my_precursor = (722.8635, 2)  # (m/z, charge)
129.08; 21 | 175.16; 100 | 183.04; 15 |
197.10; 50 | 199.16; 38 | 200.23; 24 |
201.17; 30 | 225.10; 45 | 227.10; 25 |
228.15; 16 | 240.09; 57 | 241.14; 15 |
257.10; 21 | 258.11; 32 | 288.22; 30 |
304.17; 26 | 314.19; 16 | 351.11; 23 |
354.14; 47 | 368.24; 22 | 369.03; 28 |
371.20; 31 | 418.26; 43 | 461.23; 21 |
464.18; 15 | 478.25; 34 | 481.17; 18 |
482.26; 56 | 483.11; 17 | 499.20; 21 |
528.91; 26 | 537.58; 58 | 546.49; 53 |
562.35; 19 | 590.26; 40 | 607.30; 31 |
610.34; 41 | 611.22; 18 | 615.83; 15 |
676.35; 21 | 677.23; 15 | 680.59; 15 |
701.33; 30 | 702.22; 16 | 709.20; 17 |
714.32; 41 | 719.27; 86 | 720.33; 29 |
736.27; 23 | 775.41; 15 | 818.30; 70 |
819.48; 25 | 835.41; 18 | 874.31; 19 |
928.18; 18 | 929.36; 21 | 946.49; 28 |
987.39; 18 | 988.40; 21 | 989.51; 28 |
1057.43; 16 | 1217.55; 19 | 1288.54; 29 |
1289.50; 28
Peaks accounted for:
- y1+, 175.16
- y3+, 478.25
- y4+, 607.30
- y5+, 736.27
- y6+, 835.41
- y6++, 418.26
- y8++, 546.49
- b2+, 225.10
- b3+, 354.14
- b5+, 610.34
- b6+, 709.20
- y2-NH3+, 314.19
- y3-NH3+, 461.23
- y4-NH3+, 590.26
- y7-NH3+, 946.49
- b4-H2O+, 464.18
- a2+, 197.10
- b4+ or y7++, 482.26
- p-H2O++, 714.32
- b5+ isotope, 611.22
Hits:
1. (-nh3)-QLEQQVEEFRR, 99%
Matched intensity: 39%
Cleavages seen: 7 of 10
Species: Mus musculus
Neutral mass: 1443.712 Da

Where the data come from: The sample derives from Mus musculus. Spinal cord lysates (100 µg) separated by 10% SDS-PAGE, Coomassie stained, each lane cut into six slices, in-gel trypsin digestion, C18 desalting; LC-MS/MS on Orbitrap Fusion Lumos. Sample conditions: material: spinal cord lysate; extract: SDS-PAGE gel slice, in-gel trypsin digest. Run on Orbitrap Fusion Lumos. The fragment scans are low resolution (about ±0.5 m/z).